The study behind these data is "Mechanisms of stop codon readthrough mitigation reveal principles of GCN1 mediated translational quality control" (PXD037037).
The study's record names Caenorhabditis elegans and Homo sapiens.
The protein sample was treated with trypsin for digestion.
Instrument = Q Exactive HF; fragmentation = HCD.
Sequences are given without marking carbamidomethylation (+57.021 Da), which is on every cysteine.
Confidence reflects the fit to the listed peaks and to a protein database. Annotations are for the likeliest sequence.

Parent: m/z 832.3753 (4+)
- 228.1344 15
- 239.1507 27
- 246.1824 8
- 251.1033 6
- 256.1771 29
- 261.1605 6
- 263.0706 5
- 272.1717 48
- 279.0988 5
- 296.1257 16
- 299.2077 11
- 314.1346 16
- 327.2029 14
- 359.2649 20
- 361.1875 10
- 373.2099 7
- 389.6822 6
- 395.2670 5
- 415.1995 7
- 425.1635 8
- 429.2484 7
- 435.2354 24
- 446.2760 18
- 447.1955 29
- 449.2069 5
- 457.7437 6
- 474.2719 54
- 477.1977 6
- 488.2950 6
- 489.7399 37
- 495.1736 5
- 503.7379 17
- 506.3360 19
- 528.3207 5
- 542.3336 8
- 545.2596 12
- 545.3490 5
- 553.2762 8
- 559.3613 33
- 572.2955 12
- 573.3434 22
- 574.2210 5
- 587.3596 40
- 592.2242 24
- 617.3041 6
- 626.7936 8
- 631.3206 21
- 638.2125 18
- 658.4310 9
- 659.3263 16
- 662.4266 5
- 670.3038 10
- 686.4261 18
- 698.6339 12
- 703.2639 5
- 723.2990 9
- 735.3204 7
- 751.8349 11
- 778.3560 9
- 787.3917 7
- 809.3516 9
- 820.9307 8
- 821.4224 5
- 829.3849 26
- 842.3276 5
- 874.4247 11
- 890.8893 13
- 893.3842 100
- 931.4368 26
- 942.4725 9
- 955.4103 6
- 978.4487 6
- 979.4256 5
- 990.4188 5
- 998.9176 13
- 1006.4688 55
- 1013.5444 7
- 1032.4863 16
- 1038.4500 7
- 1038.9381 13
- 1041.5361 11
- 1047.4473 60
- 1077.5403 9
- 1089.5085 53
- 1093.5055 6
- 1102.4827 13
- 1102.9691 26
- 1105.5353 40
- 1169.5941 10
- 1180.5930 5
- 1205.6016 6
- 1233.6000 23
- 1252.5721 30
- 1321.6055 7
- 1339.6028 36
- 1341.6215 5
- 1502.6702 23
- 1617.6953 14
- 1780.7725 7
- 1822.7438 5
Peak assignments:
- 228.1344: internal VQ
- 239.1507: b2-NH3
- 251.1033: internal YS
- 256.1771: b2
- 263.0706: internal DM[Oxidation]
- 272.1717: y2
- 279.0988: internal YD
- 296.1257: internal PSE-H2O
- 314.1346: internal PSE
- 389.6822: b6++
- 435.2354: y3
- 447.1955: b7++
- 477.1977: internal PSEY
- 495.1736: internal SEYD
- 503.7379: b8++
- 545.2596: y10++
- 553.2762: b9++
- 572.2955: y4
- 592.2242: internal PSEYD
- 617.3041: b10++
- 626.7936: y11++
- 631.3206: b5
- 638.2125: internal PYDM[Oxidation]D
- 659.3263: y5
- 670.3038: y12++
- 698.6339: y18+++
- 751.8349: y13++
- 778.3560: b6
- 787.3917: y6
- 809.3516: y14++
- 829.3849: b7-CH4SO
- 874.4247: y7
- 890.8893: y15++
- 893.3842: b7
- 931.4368: y8
- 942.4725: b8-CH4SO
- 955.4103: y16++
- 998.9176: y17++
- 1006.4688: b8
- 1032.4863: y9
- 1038.4500: y18-H2O++
- 1038.9381: y18-NH3++
- 1041.5361: b9-CH4SO
- 1047.4473: y18++
- 1077.5403: a9
- 1089.5085: y10
- 1102.9691: y19-NH3++
- 1105.5353: b9
- 1169.5941: b10-CH4SO
- 1205.6016: a10
- 1233.6000: b10
- 1252.5721: y11
- 1321.6055: y12-H2O
- 1339.6028: y12
- 1502.6702: y13
- 1617.6953: y14
- 1780.7725: y15
First choice: VRPYDM[Oxidation]DIVQPSEYDYSYGTGSQSHYPR
Match confidence: 0.99
Other possibilities: none
Precursor error: +3.0 ppm
Backbone bonds with an ion: 23 of 27
Observed mass: 3325.472 Da